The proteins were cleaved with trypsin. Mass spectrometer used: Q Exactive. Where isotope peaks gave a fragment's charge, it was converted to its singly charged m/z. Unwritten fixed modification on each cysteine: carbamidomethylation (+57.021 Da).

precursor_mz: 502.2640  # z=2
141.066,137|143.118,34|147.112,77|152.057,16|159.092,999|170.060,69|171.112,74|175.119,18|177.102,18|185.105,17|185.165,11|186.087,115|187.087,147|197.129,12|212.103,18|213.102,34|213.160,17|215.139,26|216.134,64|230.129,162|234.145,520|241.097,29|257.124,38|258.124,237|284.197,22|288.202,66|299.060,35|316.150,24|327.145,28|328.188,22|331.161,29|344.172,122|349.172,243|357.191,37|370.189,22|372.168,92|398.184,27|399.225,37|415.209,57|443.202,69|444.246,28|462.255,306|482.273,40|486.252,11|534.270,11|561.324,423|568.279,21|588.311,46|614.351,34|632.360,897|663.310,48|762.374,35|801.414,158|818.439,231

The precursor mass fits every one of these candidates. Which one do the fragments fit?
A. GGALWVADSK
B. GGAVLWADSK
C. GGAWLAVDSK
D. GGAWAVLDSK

D = GGAWAVLDSK.

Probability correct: 0.99
Fragment ions: 159.092 = imm(W); 632.360 = y6; 234.145 = y2; 561.324 = y5; 462.255 = y4; 349.172 = y3; 258.124 = internal AW; 818.439 = y7; 230.129 = internal AW-CO; 801.414 = y7-NH3; 344.172 = a4; 186.087 = b3; 372.168 = b4; 147.112 = y1; 171.112 = internal AV; 443.202 = b5; 216.134 = y2-H2O; 415.209 = a5; 357.191 = internal WAV; 399.225 = internal AVLD; 143.118 = internal AV-CO; 614.351 = y6-H2O; 331.161 = y3-H2O; 444.246 = y4-H2O; 316.150 = internal LDS; 284.197 = internal AVL; 328.188 = internal VLD; 213.160 = internal VL; 185.165 = internal VL-CO